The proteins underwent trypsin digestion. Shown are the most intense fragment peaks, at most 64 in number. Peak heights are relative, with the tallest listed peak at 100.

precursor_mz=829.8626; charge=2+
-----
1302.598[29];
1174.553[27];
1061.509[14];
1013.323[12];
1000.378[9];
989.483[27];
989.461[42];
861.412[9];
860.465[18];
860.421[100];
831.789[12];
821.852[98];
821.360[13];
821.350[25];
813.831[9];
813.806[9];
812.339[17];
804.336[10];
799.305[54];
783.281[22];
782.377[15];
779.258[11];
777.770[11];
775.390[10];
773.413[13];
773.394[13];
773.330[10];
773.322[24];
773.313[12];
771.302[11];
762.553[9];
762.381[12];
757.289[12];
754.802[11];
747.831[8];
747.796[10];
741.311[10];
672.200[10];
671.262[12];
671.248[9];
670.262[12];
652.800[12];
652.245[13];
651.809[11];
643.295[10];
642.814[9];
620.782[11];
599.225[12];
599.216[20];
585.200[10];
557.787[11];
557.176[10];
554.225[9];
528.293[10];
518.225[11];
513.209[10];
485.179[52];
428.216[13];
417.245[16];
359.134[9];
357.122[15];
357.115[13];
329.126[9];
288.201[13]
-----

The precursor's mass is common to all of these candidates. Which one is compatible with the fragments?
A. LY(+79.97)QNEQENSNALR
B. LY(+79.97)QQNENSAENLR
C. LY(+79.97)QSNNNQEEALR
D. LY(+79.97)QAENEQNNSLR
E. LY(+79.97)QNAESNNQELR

E
Looking at matched b and y ions, we get 8 for A, 7 for B, 7 for C, 9 for D and 15 for E.

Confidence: 0.99
Explained peaks: 288.201 y2 | 329.126 a2 | 357.122 b2 | 417.245 y3 | 485.179 b3 | 557.176 int. Y(+79.97)QNA | 599.225 b4 | 643.295 y11-NH3²⁺ | 651.809 y11²⁺ | 652.245 b5-H2O | 670.262 b5 | 773.322 y12²⁺ | 773.394 y6 | 799.305 b6 | 821.350 parent-NH3²⁺ | 860.421 y7 | 989.461 y8 | 1000.378 b8 | 1174.553 y10 | 1302.598 y11